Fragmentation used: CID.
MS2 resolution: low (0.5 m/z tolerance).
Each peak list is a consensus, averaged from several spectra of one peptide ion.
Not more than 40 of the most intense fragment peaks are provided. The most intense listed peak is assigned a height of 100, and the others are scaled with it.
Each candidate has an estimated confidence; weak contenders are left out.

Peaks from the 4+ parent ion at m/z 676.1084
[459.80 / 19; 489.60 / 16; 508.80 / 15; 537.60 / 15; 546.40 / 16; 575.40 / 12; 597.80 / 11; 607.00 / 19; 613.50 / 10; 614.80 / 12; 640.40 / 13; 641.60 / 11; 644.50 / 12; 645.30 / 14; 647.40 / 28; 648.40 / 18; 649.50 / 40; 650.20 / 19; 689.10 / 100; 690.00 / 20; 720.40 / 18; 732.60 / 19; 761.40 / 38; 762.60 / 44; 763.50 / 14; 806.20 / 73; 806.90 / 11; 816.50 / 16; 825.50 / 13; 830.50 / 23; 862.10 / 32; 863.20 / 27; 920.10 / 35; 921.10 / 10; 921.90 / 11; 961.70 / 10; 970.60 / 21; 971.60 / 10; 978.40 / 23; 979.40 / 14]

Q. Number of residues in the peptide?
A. Residue count: 25.

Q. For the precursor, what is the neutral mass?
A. Computed: 2700.404 Da. Method: (m/z − 1.00728) × 4.

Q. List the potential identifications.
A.
  LDAHVLITDLSM[+15.9949]PGDKYGDGITLIK [high]

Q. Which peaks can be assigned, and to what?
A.
- 546.40: b10²⁺
- 640.40: y12²⁺
- 644.50: y6
- 649.50: b6
- 689.10: y13²⁺
- 762.60: y14²⁺ or b7
- 806.20: y15²⁺
- 816.50: y8
- 862.10: b16²⁺
- 920.10: y17²⁺
- 970.60: y18²⁺
- 978.40: b9

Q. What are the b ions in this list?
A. b6, b9, b10 and b16.

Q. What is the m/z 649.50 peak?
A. The ion b6 gives the peak at m/z 649.50; it corresponds to the first 6 residues (LDAHVL), charge 1+.

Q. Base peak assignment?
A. m/z 689.10 = y13²⁺; the last 13 residues (PGDKYGDGITLIK), charge 2+.

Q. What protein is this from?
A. Transcriptional regulatory protein RcsB (rcsB, P0DMC7), residues 48 to 72.